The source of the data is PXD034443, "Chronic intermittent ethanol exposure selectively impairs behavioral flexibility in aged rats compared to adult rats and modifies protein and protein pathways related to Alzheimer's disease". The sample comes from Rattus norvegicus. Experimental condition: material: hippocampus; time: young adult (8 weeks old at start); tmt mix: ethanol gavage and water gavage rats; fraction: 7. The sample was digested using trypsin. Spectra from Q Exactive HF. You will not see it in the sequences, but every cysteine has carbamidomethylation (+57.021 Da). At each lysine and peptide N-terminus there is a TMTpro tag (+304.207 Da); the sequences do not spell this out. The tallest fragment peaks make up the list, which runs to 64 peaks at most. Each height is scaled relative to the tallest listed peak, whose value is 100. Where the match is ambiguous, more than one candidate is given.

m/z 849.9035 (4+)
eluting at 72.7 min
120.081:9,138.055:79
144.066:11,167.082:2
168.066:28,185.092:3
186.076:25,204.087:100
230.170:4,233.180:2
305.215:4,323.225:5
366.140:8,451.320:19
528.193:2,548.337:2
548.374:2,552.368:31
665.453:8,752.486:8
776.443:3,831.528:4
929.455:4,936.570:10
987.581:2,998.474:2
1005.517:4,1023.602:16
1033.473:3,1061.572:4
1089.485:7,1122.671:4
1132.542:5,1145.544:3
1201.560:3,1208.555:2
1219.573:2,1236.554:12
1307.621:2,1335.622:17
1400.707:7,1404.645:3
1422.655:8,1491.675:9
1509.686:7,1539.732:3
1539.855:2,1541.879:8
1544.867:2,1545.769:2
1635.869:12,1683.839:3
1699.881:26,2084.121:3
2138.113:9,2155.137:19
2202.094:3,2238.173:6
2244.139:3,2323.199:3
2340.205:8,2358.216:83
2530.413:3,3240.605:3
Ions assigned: 204.09: ox HexNAc, 2358.22: Y1, 138.06: ox HexNAc fragment, 552.37: y2, 168.07: ox HexNAc-2H2O, 186.08: ox HexNAc-H2O, 451.32: y1, 2155.14: Y0, 1023.60: y7, 144.07: ox HexNAc fragment, 936.57: y6, 120.08: immonium F, 752.49: y4, 665.45: y3, 366.14: ox HexHexNAc, 1132.54: b7, 305.22: tag ion, 1122.67: y8, 831.53: y5-H2O, 185.09: internal SP, 1033.47: b6, 1201.56: b8-H2O, 1219.57: b8, 528.19: ox Hex2HexNAc, 167.08: internal SP-H2O
Leading candidate: GN(+1241.45)YSCFVSSPSITK
Est. probability: 0.90
Mods: an N-glycan of composition HexNAc3Hex3Fuc1 on N2; Theoretical neutral mass: 3395.5821 Da; Matched intensity: 69%; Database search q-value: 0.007; Source protein: Contactin-1 (Cntn1, Q63198); Organism: Rattus norvegicus; Precursor neutral mass: 3395.585 Da